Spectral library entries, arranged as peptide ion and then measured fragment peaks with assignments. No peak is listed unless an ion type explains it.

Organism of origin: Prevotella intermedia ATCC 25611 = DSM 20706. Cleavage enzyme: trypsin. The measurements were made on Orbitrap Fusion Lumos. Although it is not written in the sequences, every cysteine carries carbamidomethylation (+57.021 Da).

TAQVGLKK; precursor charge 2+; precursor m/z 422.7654
74.060 | 10 <a1>
84.044 | 4 <Q-NH3 immonium>
84.080 | 8 <K-NH3 immonium>
86.096 | 100 <L/I immonium>
101.070 | 31 <Q immonium>
129.102 | 47 <y1-H2O>
130.086 | 9 <y1-NH3>
145.097 | 68 <a2>
147.113 | 9 <y1>
173.092 | 30 <b2>
275.207 | 13 <y2>
301.150 | 9 <b3>
328.211 | 9 <y6-NH3++>
372.243 | 6 <y7++>
445.313 | 19 <y4>
544.381 | 23 <y5>
655.415 | 19 <y6-NH3>
672.440 | 18 <y6>
743.477 | 10 <y7>
Certainty: 99%

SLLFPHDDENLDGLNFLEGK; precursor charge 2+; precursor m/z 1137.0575
120.080 | 22 <F immonium>
129.102 | 15 <y1-H2O>
147.112 | 12 <y1>
173.128 | 27 <a2>
186.123 | 11 <y2-H2O>
201.123 | 100 <b2>
204.134 | 57 <y2>
207.124 | 12 <internal PH-CO>
233.165 | 14 <internal LF-CO>
235.119 | 37 <internal PH>
261.160 | 10 <internal LF>
262.118 | 8 <internal NF>
314.207 | 99 <b3>
315.166 | 33 <y3-H2O>
333.177 | 41 <y3>
350.146 | 12 <internal PHD>
375.202 | 9 <internal LNF>
446.261 | 33 <y4>
461.276 | 9 <b4>
465.173 | 16 <internal PHDD>
593.329 | 25 <y5>
594.215 | 11 <internal PHDDE>
707.372 | 30 <y6>
708.260 | 12 <internal PHDDEN>
858.397 | 33 <y15++>
877.477 | 54 <y8>
897.919 | 7 <y16-H2O++>
898.417 | 12 <y16-NH3++>
906.923 | 58 <y16++>
980.455 | 9 <y17++>
992.503 | 15 <y9>
1054.483 | 9 <b9>
1105.586 | 10 <y10>
1168.522 | 9 <b10>
1219.629 | 15 <y11>
1281.611 | 14 <b11>
1348.672 | 9 <y12>
1396.631 | 16 <b12>
1453.661 | 21 <b13>
1566.739 | 11 <b14>
1578.725 | 27 <y14>
1680.779 | 7 <b15>
1681.794 | 10 <b15 isotope>
1715.780 | 10 <y15>
1795.822 | 11 <y16-NH3>
1812.836 | 37 <y16>
Certainty: 99%